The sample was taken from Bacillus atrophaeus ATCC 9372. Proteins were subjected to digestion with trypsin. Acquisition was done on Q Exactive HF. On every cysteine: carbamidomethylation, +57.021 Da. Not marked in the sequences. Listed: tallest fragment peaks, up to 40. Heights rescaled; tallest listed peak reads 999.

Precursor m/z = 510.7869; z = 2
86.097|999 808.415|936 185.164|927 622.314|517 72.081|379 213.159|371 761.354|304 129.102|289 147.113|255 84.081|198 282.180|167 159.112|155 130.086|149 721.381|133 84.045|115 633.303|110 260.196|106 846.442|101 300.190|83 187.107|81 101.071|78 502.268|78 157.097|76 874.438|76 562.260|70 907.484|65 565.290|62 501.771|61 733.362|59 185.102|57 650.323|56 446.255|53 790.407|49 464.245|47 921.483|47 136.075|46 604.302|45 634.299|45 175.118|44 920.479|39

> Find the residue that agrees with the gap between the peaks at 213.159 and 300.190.
The peaks are 87.031 apart, matching serine (S) with residue mass 87.032.

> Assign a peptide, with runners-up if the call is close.
IVSVGTTSTR - 0.99

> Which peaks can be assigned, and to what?
72.081 immonium V
86.097 immonium L/I
129.102 internal-VG-CO
157.097 internal-VG
159.112 internal-VS-CO
175.118 y1
185.164 a2
187.107 internal-VS
213.159 b2
282.180 b3-H2O
300.190 b3
464.245 y4
502.268 p-NH3 2+
565.290 y5
604.302 y6-H2O
622.314 y6
721.381 y7
790.407 y8-H2O
808.415 y8
907.484 y9

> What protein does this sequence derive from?
S-adenosylmethionine:tRNA ribosyltransferase-isomerase (queA, A0ABM5LZB6), residues 249 to 258.